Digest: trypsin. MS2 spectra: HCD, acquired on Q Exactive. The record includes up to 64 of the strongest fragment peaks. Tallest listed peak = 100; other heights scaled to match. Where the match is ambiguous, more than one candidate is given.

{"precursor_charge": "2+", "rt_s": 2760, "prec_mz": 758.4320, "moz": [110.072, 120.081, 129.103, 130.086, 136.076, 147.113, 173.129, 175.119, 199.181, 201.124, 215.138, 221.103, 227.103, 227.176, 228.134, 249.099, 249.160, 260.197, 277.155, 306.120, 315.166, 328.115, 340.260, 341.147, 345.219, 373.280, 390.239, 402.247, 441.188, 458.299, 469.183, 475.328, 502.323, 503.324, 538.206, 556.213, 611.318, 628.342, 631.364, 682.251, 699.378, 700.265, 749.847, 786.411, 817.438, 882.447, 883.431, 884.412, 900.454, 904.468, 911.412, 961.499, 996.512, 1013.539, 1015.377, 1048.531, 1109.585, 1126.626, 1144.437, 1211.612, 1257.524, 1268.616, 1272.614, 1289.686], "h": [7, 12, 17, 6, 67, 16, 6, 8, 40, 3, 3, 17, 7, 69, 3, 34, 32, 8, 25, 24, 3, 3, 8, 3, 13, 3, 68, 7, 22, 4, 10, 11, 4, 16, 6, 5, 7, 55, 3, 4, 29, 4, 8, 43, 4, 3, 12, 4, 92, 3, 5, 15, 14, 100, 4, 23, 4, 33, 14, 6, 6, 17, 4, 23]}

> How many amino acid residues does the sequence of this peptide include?
The peptide is 13 residues long.

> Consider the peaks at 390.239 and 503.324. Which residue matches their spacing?
The step is 113.085; leucine or isoleucine (L/I) has residue mass 113.084 and matches it.

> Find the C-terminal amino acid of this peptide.
R, that is, arginine.

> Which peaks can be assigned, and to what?
136.08 -> imm(Y) | 175.12 -> y1 | 199.18 -> a2 | 227.10 -> internal-PE | 227.18 -> b2 | 228.13 -> internal-LN | 249.16 -> internal-LY-CO | 277.16 -> internal-LY | 315.17 -> internal-LNS | 341.15 -> internal-PEN | 390.24 -> b3 | 402.25 -> y3 | 475.33 -> a4 | 503.32 -> b4 | 611.32 -> y5-NH3 | 628.34 -> y5 | 699.38 -> y6 | 786.41 -> y7 | 882.45 -> y8-H2O | 883.43 -> y8-NH3 | 900.45 -> y8 | 996.51 -> y9-NH3 | 1013.54 -> y9 | 1126.63 -> y10 | 1289.69 -> y11

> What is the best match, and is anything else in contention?
LLYILNSAPENLR
Estimated probability: 0.99

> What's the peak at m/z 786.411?
m/z 786.411: y7, the last 7 residues (SAPENLR), charge 1+.

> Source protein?
Uncharacterized protein (ANACAC_01980, B0MEI5, Anaerostipes caccae), residues 117 to 129.

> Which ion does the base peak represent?
The m/z 1013.539 peak is y9, meaning the last 9 residues (LNSAPENLR), charge 1+.

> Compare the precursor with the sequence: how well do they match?
Calc. m/z 758.4301, error +2.5 ppm.